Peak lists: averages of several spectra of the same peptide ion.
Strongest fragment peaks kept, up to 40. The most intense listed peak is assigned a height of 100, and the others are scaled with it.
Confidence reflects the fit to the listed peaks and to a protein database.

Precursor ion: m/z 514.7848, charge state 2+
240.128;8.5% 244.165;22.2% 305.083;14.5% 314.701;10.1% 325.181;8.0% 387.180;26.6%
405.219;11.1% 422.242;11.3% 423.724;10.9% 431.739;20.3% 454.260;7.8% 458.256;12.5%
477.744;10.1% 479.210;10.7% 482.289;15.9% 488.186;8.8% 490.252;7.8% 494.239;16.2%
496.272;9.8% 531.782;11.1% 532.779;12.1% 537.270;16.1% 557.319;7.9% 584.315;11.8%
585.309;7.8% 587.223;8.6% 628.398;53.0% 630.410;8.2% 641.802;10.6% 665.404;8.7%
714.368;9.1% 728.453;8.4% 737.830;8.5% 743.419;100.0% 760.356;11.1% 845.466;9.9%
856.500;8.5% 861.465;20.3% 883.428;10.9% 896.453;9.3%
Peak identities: 244.165 -> y2 | 628.398 -> y6 | 314.701 -> y6^2 | 743.419 -> y7 | 856.500 -> y8 | 488.186 -> b5 | 387.180 -> int DSLA
What it could be:
1. DGLDSLALPK (99%)
Elemental formula: C45H77N11O16
Explained intensity: 39%
Stretches of unproven order: D1-G2, L6-L8, P9-K10

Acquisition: The sample analysed here came from Zea mays. For these spectra the fragmentation method was CID.